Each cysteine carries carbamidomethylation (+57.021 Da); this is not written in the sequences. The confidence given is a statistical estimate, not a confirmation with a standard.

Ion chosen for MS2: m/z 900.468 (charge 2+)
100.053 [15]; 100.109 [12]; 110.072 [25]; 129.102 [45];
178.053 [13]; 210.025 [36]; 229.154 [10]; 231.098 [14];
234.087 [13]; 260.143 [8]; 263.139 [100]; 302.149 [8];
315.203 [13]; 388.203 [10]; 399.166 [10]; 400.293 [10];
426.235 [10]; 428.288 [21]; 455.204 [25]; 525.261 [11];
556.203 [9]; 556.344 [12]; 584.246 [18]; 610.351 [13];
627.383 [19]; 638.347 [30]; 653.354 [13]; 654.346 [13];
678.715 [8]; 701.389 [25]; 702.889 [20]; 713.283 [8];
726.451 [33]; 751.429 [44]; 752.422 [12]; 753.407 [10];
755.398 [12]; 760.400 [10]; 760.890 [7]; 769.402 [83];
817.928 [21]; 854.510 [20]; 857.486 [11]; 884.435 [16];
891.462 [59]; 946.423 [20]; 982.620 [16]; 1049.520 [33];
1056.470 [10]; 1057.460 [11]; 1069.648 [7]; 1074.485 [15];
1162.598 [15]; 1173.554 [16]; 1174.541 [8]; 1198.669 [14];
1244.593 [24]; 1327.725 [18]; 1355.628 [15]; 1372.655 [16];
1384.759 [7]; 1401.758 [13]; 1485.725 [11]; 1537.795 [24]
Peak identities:
- 1049.52: y9
- 1162.60: y10
- 260.14: b2
- 388.20: b3
- 525.26: b4
- 638.35: b5
- 751.43: b6
- 653.35: b11^2
- 702.89: b12^2
- 753.41: b13^2
- 817.93: b14^2
- 610.35: a5
- 891.46: prec-H2O^2
- 426.24: int. PAEK
- 654.35: int. PAEKEV
- 110.07: imm(H)
Candidates:
1. MKQHILPAEKEVTEF, 0.99
PTMs: none; Residues the ladder does not order: M1-K2, P7-E11

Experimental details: The sample is from Homo sapiens. Sample details: material: prefrontal cortex, sarkosyl-insoluble filament extract; clinical group: FTLD-TDP type C; extract: sarkosyl-insoluble, chymotrypsin digest; fraction: 3. Proteins were proteolysed with chymotrypsin. Mass spectrometer: Q Exactive Plus. Fragmentation method: HCD.